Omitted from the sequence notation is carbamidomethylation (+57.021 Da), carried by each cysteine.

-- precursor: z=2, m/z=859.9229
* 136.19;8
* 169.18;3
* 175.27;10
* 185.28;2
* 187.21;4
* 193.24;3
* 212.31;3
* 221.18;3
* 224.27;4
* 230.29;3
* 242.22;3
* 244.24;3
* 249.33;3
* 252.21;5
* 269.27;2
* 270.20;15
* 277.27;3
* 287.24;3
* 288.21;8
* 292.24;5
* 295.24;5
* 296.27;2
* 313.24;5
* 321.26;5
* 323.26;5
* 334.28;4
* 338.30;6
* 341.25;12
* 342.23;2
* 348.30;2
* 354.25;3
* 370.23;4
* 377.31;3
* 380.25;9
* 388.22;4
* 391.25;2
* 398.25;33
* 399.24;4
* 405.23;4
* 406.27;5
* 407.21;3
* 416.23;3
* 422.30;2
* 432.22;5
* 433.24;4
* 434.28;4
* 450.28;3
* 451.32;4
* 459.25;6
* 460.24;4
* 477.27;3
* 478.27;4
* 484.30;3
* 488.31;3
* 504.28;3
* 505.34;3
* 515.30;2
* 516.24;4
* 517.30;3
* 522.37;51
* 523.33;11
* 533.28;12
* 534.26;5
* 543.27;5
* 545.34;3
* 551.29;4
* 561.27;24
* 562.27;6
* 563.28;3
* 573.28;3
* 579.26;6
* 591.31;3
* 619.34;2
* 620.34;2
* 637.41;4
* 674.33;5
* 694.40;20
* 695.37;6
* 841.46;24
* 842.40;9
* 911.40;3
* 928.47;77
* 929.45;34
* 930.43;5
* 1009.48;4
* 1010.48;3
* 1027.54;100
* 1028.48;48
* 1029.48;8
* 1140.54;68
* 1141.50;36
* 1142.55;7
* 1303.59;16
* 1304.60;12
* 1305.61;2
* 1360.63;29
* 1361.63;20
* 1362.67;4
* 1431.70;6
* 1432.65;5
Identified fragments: 136.19 is Imm-Y, 169.18 is b2-H2O+, 175.27 is y1+, 187.21 is b2+, 270.20 is b3-H2O+, 288.21 is b3+, 321.26 is y2-NH3+, 338.30 is y2+, 341.25 is b4-H2O+, 388.22 is a5+, 398.25 is b5-H2O+, 399.24 is b5-H2O+ isotope, 416.23 is b5+, 451.32 is y3+, 504.28 is y4-H2O+, 522.37 is y4+, 523.33 is y4+ isotope, 551.29 is a6+, 561.27 is b6-H2O+, 562.27 is b6-H2O+ isotope, 579.26 is b6+, 619.34 is y5-H2O+, 620.34 is y5-NH3+, 637.41 is y5+, 674.33 is b7-H2O+, 694.40 is y6+, 695.37 is y6+ isotope, 841.46 is y7+, 842.40 is y7+ isotope, 928.47 is y8+, 929.45 is y8+ isotope, 1009.48 is y9-H2O+, 1027.54 is y9+, 1028.48 is y9+ isotope, 1140.54 is y10+, 1141.50 is y10+ isotope, 1303.59 is y11+, 1304.60 is y11+ isotope, 1360.63 is y12+, 1361.63 is y12+ isotope, 1431.70 is y13+, 1432.65 is y13+ isotope
Proposed sequence: EGTAGYIVSFGDALYR (0.99)
Calculated monoisotopic mass: 1717.8312 Da
Precursor error: +0.1 ppm
Intensity explained: 77%
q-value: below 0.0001
Source protein: Transketolase-like (Tery_0721, Q118C1)
Residues: 516-531
Precursor neutral mass: 1717.831 Da

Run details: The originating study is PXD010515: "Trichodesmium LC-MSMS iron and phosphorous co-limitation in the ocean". Taxon: Trichodesmium erythraeum IMS101. Conditions of this sample: strain: IMS101. Digestion was done with trypsin. The instrument used was Orbitrap Fusion. Low-resolution MS/MS; allow 0.5 m/z on fragment masses.